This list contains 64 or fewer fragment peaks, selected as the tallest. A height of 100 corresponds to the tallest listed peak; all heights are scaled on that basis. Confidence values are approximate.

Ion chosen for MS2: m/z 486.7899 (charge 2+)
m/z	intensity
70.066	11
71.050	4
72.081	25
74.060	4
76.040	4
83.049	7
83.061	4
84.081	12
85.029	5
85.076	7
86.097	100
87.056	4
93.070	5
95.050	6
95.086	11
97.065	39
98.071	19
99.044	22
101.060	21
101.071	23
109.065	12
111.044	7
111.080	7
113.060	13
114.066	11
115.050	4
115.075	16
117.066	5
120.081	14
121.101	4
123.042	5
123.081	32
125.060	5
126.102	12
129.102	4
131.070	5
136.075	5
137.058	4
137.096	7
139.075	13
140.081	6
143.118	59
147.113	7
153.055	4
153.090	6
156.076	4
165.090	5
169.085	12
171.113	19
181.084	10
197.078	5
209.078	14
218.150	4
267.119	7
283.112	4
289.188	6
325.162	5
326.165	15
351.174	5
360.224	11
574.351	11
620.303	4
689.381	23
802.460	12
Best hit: GLLDTIAAAK
Confidence in the match: confident, 99%
Could also be: none found
PTMs: none
Chemical formula: C43H77N11O14
Monoisotopic mass: 971.5651 Da
Error: +0.1 ppm
Bond coverage: 7 of 9
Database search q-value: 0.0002
Protein match: GHMP kinase N-terminal domain-containing protein (CHLRE_02g145050v5, A8J0V1)
Position in protein: 244-253
Labelled peaks:
74.060,imm T
84.081,imm K-NH3
86.097,imm L/I
129.102,y1-H2O
143.118,a2
147.113,y1
171.113,b2
218.150,y2
289.188,y3
360.224,y4
574.351,y6
689.381,y7
802.460,y8

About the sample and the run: Species of origin: Chlamydomonas reinhardtii. Soluble mating secretome separated by SDS-PAGE, gel slices in-gel digested with trypsin; nanoUPLC C18 reversed-phase, 3-35% acetonitrile gradient, Orbitrap Fusion DDA; Mascot search. Sample conditions: material: soluble secretome of mating gametes; extract: SDS-PAGE gel slice, tryptic digest. The sample was digested using trypsin. Note that the instrument was Orbitrap Fusion.